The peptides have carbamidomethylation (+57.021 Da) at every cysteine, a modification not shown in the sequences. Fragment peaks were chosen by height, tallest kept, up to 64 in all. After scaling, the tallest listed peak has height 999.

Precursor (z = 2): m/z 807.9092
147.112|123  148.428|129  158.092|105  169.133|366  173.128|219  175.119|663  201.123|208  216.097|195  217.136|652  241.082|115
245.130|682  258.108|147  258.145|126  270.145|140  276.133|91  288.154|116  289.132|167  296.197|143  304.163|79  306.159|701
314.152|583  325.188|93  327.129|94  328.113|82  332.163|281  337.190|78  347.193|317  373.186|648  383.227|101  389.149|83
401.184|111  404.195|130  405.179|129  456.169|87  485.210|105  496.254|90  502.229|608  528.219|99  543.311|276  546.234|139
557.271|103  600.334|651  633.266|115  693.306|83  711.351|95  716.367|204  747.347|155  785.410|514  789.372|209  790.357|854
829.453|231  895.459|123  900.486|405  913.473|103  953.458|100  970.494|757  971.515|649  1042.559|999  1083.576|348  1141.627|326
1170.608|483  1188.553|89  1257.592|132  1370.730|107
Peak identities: 158.092 y1-NH3 | 175.119 y1 | 241.082 b2-H2O | 304.163 y2 | 328.113 b3-H2O | 456.169 b4-H2O | 716.367 y6 | 829.453 y7 | 900.486 y8 | 971.515 y9 | 1042.559 y10 | 1141.627 y11
Best hit: EESQVAAAINQAVER (secure)
Modifications: none | Calculated monoisotopic mass: 1613.8009 Da | Precursor error: +1.8 ppm | Intensity explained: 23% | Bond coverage: 8 of 14 | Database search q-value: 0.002 | Stretches of unproven order: E1-Q4, N10-V13
Likely co-fragmented peptide: LMSISLGQGQGPVAEK (2+), giving 147.112 y1 | 245.130 b2 | 332.163 b3 | 347.193 y3 | 543.311 y5 | 600.334 y6 | 785.410 y8 | 913.473 y9 | 970.494 y10 | 1083.576 y11 | 1170.608 y12 | 1370.730 y14

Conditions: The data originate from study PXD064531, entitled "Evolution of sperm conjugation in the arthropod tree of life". Recorded for this sample: organism: Cuerna striata; material: spermatostyles (pooled from several males); extract: SDS-PAGE gel slice, in-gel tryptic digest; fraction: gel slice 2. The protease used was trypsin. Acquisition was done on Orbitrap Fusion Lumos.